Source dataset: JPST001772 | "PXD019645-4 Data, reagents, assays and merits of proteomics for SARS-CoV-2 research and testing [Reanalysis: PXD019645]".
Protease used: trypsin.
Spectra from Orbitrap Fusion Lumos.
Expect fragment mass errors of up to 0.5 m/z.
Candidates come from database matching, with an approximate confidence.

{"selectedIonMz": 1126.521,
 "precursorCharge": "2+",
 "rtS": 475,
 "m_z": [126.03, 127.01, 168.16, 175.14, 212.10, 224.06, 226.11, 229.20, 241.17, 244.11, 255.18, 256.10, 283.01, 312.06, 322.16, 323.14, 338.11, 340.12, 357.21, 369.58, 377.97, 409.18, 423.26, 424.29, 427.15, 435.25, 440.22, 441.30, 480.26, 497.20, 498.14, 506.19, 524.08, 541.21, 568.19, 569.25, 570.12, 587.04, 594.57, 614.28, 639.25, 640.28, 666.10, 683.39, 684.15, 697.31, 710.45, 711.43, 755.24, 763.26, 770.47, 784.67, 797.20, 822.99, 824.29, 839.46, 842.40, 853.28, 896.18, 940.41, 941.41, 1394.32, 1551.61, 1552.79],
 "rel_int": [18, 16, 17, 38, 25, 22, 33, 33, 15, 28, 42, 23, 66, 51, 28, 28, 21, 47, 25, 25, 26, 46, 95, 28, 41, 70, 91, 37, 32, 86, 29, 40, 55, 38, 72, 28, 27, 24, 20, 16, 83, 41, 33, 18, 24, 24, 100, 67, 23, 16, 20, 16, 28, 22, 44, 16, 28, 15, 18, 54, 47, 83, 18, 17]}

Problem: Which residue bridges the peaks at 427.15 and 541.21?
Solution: The distance between the peaks is 114.06, which fits the residue mass of asparagine (N), 114.04.

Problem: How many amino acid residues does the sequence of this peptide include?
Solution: A total of 24 residues.

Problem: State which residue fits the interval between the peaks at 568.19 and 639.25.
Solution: Subtraction gives 71.06, which matches the residue mass of alanine (A) (71.04).

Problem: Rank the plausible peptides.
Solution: GPGGASNC[Carbamidomethyl]GTPQLDTEAAAGPPAR
Confidence in the match: near certain

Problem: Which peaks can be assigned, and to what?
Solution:
175.14: y(1)
212.10: b(3)
241.17: a(4)
322.16: b(5)-H2O
323.14: b(5)-NH3
340.12: b(5)
409.18: b(6)-H2O
427.15: b(6)
440.22: y(4)
441.30: y(4) iso1
480.26: y(5)-NH3
497.20: y(5)
498.14: y(5) iso1
524.08: b(7)-NH3
541.21: b(7)
568.19: y(6)
569.25: y(6) iso1
639.25: y(7)
640.28: y(7) iso1
684.15: b(8)-NH3
697.31: y(14)++
710.45: y(8)
839.46: y(9)
842.40: b(10)-NH3
940.41: y(10)
1551.61: y(16)
1552.79: y(16) iso1

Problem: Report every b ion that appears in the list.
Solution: b3, b5, b6 and b7.

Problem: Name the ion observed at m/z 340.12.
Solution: The m/z 340.12 peak is b(5), meaning the first 5 residues (GPGGA), charge 1+.

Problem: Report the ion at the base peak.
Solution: The peak at m/z 710.45 comes from y(8), that is, the last 8 residues (AAAGPPAR), charge 1+.